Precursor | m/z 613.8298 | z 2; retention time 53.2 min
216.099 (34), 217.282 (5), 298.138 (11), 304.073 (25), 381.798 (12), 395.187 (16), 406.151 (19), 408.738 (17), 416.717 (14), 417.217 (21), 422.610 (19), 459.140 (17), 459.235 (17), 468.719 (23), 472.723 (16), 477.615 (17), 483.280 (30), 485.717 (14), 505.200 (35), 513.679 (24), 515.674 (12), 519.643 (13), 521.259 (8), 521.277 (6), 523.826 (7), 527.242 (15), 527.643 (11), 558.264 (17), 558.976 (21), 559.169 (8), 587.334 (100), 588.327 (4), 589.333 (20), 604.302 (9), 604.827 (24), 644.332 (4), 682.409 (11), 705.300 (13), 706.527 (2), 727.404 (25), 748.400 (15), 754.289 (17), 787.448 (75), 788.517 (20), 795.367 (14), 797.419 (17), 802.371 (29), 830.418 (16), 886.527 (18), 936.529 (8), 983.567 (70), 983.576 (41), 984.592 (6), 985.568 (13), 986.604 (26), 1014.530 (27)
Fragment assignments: 216.099 a2, 483.280 y9-H2O 2+, 527.242 b5, 587.334 y5, 604.827 precursor-H2O 2+, 682.409 y6-H2O, 787.448 y7, 886.527 y8, 983.576 y9
Match: NEPVSLPELTK 99%
PTMs: none
Backbone bonds with an ion: 5 of 10
Protein match: Gem-associated protein 5 (GEMIN5, E1BJG3)
Position in protein: 1427-1437

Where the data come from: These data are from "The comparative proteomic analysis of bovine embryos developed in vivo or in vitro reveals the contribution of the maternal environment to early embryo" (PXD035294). The material is from Bos taurus. Proteins were cut into peptides with trypsin. Mass spectrometer: timsTOF.